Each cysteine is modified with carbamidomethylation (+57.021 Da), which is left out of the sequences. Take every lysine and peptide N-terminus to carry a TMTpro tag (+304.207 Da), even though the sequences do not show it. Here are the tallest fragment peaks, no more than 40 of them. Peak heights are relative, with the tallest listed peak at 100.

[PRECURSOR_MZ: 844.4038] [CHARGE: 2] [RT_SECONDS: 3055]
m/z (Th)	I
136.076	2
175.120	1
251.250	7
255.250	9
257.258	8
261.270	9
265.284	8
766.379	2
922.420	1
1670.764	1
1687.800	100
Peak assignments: p+ at 1687.800, imm Y at 136.076, y6+ at 766.379, y1+ at 175.120, b5+ at 922.420
Possible identities: {"QMENDTQAYQR": "60%", "anything else": "40%"}

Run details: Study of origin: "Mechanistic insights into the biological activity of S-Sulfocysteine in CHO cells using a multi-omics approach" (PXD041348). organism=Cricetulus griseus. Experimental condition: run type: fraction series; strain: CHO-K1 GS; material: cells; extract: tryptic peptides, high pH reversed-phase fraction; fraction: fraction 1. Enzymatic digestion was performed using trypsin. The data come from timsTOF Pro.